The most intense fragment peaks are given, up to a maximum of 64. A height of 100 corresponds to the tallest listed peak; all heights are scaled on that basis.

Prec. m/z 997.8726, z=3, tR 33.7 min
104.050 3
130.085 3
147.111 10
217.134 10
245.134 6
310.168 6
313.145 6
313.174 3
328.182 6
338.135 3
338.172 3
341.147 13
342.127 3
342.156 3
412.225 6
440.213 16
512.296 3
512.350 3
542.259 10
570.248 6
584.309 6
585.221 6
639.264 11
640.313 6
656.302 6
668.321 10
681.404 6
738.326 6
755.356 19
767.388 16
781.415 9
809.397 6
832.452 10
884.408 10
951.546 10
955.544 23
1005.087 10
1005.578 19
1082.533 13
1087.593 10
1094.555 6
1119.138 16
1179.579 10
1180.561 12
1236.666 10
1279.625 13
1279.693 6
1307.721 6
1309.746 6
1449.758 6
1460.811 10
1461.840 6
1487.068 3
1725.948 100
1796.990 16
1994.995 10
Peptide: SDLPENVEVVIAPPAPYLALAVSENKQK
Est. probability: 0.90
Other possibilities: none
Calculated monoisotopic mass: 2990.5965 Da | Precursor error: -0.2 ppm | Backbone bonds with an ion: 10 of 27 | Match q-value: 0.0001 | Precursor neutral mass: 2990.596 Da | Stretches of unproven order: S1-V7, P13-A15, P16-L18, A19-A21, V22-Q27
Ions assigned:
m/z 147.111: y1
m/z 832.452: y7
m/z 1087.593: y10
m/z 1460.811: y13
m/z 1725.948: y16
m/z 1796.990: y17
m/z 955.544: y18^2
m/z 1005.087: y19^2
m/z 1119.138: y21^2
m/z 755.356: b7
m/z 884.408: b8
m/z 1082.533: b10
m/z 130.085: y1-NH3
m/z 639.264: b6-NH3
m/z 738.326: b7-NH3
m/z 341.147: int. PEN
m/z 440.213: int. PENV
m/z 668.321: int. PENVEV

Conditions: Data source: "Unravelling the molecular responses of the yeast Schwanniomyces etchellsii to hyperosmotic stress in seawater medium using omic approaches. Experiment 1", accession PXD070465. Proteolysis was carried out with trypsin. Instrument used: TripleTOF 6600+.